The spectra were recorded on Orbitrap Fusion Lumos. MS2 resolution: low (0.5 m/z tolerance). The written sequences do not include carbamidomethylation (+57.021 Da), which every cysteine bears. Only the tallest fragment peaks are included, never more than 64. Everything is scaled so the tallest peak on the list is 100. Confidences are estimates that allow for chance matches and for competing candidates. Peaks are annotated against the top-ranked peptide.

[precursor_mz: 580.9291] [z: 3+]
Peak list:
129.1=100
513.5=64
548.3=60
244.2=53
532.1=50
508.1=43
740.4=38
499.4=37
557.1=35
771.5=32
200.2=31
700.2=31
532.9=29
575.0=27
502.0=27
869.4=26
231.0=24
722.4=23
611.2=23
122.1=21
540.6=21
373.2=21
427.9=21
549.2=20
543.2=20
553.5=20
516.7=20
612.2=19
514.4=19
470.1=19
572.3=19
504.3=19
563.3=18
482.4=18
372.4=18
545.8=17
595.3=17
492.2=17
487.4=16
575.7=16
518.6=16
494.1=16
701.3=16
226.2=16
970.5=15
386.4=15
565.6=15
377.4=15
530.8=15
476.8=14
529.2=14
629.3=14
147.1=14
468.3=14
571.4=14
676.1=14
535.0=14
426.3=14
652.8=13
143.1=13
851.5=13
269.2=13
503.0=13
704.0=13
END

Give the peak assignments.
129.1 -> y1-H2O; 147.1 -> y1; 226.2 -> b2-H2O or y2-H2O; 244.2 -> y2 or b2; 372.4 -> b3; 386.4 -> b8²⁺ or y7-H3PO4²⁺; 482.4 -> y4; 513.5 -> y5-H3PO4; 514.4 -> y5-H3PO4 M+1; 548.3 -> precursor-H3PO4³⁺; 557.1 -> y10²⁺; 572.3 -> b5; 575.0 -> precursor-H2O³⁺; 611.2 -> y5; 629.3 -> b6; 700.2 -> b7 or b14-H3PO4²⁺; 722.4 -> y6-H2O; 740.4 -> y6; 771.5 -> b8; 869.4 -> y7; 970.5 -> y8

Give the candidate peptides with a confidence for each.
DKKAEGAATEEEGT[Phospho]PK (firm)

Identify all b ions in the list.
b3, b5, b6 and b8.

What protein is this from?
Brain acid soluble protein 1 (BASP1, P80723), residues 23 to 38.